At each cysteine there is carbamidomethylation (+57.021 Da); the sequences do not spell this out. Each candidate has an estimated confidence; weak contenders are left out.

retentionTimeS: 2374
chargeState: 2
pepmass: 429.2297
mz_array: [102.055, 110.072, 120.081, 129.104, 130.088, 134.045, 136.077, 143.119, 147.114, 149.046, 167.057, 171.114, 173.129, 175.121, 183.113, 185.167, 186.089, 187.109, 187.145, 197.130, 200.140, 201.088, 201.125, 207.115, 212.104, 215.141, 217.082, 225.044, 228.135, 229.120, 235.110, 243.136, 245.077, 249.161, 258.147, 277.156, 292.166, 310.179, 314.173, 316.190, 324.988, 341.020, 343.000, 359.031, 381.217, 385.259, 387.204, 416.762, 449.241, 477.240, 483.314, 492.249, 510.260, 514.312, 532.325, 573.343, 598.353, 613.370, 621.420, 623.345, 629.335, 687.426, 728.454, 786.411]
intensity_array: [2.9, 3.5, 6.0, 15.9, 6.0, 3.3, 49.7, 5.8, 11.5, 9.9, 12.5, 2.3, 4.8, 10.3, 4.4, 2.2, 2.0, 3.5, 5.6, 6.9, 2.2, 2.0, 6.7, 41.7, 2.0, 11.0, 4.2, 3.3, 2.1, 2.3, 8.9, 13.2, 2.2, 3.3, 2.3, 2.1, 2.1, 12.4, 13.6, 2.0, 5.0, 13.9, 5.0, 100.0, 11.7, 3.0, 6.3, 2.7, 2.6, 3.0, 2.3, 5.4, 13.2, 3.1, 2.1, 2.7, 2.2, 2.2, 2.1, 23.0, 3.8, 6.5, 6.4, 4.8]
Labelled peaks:
  147.114 y1 +K
  310.179 y2 +Y
  381.217 y3 +A
  510.260 y4 +E
  623.345 y5 +L
  786.411 y6 +Y
  235.110 b2 +AY
  477.240 b4 +LE
  129.104 y1-18
  130.088 y1-17
  292.166 y2-18
  492.249 y4-18
  207.115 a2
  449.241 a4
  314.173 internal LEA
  102.055 immonium E
  136.077 immonium Y
Call: AYLEAYK - 99%
Modified residues: none
Error: +13.7 ppm
Intensity explained: 42%
Cleavages seen: 6 of 6
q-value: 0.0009
Organism: Homo sapiens
Stretches of unproven order: none

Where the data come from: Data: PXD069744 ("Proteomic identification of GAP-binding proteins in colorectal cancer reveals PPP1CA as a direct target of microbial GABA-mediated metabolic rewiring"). The sample was sourced from Homo sapiens. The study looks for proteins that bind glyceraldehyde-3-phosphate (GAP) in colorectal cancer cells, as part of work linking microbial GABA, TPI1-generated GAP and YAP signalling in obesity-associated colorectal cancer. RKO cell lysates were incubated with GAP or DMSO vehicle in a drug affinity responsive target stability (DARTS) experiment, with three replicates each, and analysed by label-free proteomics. The sample: strain: RKO; material: cell lysate; health: colorectal cancer; treatment: vehicle (DMSO). Proteolysis: trypsin. Run on Orbitrap Fusion Lumos, fragmented with HCD.